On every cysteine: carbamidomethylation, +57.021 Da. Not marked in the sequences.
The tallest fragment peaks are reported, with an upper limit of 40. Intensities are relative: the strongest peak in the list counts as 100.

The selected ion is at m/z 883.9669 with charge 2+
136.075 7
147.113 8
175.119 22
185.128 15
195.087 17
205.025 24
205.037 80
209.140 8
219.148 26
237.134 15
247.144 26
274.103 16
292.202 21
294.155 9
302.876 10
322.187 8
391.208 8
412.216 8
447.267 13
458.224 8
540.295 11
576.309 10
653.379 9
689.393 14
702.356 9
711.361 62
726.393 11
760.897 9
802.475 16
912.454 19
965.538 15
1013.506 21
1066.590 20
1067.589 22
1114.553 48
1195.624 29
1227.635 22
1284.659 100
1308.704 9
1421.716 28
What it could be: {"FVVHGLTTGEQYIFR": "near certain, 99%"}
Modified residues: none | Molecular formula: C83H123N21O22 | Monoisotopic mass: 1765.9152 Da | Error: +2.3 ppm | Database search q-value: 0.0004 | Order taken from the database: F1-V2, G9-E10, Q11-I13
Labelled peaks: imm Y 136.075, y1 175.119, HG internal 195.087, VH-CO internal 209.140, a2 219.148, VH internal 237.134, b2 247.144, VHG internal 294.155, y2 322.187, b5 540.295, b6 653.379, y12-H2O^2 702.356, y12^2 711.361, y5 726.393, y13^2 760.897, y7 912.454, y8 1013.506, y9 1114.553, y10 1227.635, y11 1284.659, y12 1421.716

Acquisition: This one is from Mus musculus. Conditions of this sample: treatment: IgG control pull-down. enzyme=trypsin. Which instrument and fragmentation? Q Exactive and HCD.